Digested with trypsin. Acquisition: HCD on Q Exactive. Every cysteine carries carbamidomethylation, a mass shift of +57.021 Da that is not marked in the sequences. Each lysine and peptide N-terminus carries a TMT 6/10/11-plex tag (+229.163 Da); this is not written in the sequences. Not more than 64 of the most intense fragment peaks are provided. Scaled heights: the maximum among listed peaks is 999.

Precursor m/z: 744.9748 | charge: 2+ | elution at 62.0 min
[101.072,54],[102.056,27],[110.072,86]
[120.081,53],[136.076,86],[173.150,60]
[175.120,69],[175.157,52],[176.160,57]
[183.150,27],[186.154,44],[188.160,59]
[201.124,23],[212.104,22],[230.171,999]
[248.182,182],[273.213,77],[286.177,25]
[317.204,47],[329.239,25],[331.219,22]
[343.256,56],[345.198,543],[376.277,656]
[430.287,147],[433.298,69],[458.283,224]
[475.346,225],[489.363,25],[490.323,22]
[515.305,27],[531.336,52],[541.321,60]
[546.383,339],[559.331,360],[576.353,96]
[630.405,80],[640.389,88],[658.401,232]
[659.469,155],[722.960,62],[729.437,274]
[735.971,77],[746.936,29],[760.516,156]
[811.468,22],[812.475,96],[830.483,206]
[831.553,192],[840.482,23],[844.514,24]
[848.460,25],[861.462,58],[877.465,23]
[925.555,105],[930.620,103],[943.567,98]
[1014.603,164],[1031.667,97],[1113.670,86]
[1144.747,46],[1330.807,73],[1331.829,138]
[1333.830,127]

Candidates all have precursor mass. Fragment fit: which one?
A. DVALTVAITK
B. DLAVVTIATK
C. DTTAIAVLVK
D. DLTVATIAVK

The peptide is DLTVATIAVK (D). Matched b and y fragment ions: 7 for A, 6 for B, 6 for C and 18 for D.

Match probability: 99%
Peak identities:
internal TV	201.124
tag ion	230.171
internal ATI	286.177
a1	317.204
b1	345.198
y1	376.277
a2	430.287
b2	458.283
y2	475.346
a3	531.336
b3-18	541.321
y3	546.383
b3	559.331
a4	630.405
b4-18	640.389
b4	658.401
y4	659.469
b5	729.437
p-18^2	735.971
y5	760.516
b6-18	812.475
b6	830.483
y6	831.553
b7-18	925.555
y7	930.620
b7	943.567
b8	1014.603
y8	1031.667
b9	1113.670
y9	1144.747